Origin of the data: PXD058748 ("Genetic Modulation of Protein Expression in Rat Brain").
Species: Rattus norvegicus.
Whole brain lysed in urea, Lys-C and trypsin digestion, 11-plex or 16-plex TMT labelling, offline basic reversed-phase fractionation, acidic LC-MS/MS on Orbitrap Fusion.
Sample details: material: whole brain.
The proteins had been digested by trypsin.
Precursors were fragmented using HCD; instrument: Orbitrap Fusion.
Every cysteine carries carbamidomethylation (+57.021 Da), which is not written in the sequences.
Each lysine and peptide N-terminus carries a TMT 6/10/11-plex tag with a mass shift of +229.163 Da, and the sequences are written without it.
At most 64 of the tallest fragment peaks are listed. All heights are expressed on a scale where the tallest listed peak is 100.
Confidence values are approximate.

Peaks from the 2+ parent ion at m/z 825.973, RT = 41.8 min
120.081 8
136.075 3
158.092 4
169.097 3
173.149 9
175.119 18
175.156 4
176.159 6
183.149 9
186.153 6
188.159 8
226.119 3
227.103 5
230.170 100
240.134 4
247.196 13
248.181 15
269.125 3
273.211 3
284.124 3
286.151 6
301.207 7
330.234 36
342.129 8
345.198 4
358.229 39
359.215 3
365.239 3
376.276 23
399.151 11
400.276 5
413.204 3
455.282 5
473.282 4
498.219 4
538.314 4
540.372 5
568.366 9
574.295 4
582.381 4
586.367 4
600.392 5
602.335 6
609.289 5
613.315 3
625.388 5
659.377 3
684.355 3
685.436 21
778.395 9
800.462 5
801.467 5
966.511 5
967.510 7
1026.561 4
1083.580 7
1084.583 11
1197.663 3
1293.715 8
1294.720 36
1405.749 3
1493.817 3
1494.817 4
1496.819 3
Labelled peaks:
175.119	y1
473.282	y4
586.367	y5
685.436	y6
800.462	y7
1026.561	y9
1083.580	y10
1293.715	y12
358.229	b1
455.282	b2
568.366	b3
625.388	b4
966.511	b7
158.092	y1-NH3
286.151	y2-NH3
330.234	a1
540.372	a3
284.124	internal-GPE
342.129	internal-PED
399.151	internal-GPED
609.289	internal-PIGPED
230.170	intact tag
Call: QPIGPEDVLGLQR
Reliability: 99%
Modifications: only the fixed ones; Molecular formula: C70[13C]4H124N19[15N]O22; Theoretical neutral mass: 1649.9304 Da; Explained intensity: 53%; Backbone bonds with an ion: 9 of 12; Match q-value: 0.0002; From protein: Protein unc-119 homolog A (Unc119, Q62885); Protein positions: 58-70; Organism: Rattus norvegicus; Measured neutral mass: 1649.931 Da; Order not shown by the fragments: P5-E6, G10-Q12